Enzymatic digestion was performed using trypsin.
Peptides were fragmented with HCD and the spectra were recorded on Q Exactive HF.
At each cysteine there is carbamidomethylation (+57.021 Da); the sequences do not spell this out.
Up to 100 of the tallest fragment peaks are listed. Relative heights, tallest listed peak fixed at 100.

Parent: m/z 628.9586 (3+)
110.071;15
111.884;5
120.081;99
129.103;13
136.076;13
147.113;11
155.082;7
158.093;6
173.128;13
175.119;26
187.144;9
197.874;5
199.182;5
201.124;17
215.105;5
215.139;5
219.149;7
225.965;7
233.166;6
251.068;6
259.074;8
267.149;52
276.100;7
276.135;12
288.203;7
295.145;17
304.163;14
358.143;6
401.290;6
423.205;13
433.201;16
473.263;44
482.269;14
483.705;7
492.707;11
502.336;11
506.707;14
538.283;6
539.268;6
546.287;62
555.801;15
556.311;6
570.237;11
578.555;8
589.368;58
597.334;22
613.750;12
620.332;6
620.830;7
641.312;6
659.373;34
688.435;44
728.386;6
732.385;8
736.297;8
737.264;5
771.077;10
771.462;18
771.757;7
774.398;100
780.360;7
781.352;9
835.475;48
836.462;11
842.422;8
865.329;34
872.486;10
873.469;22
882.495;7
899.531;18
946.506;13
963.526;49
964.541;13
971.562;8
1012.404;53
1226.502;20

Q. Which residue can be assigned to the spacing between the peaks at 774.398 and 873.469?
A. The difference is 99.071, which corresponds to valine (V), residue mass 99.068.

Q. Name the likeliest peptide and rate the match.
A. AGPEHDEEFVDILEER
Confidence: confident

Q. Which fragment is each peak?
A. imm. H = 110.071, imm. F = 120.081, internal GP = 155.082, y1-NH3+ = 158.093, y1+ = 175.119, y2+ = 304.163, y3+ = 433.201, b9++ = 506.707, y4+ = 546.287, b11++ = 613.750, y5+ = 659.373, b7+ = 736.297, y6+ = 774.398, b8+ = 865.329, y7+ = 873.469, b9+ = 1012.404, b11+ = 1226.502
Apparently also in the isolation window: FFQM[Oxidation]VSTIIR, 2+, precursor 629.34. Ions: y2+ = 288.203, b2+ = 295.145, y3+ = 401.290, b3+ = 423.205, y4+ = 502.336, b4+ = 570.237, y5+ = 589.368, y6+ = 688.435, y7+ = 835.475, y8+ = 963.526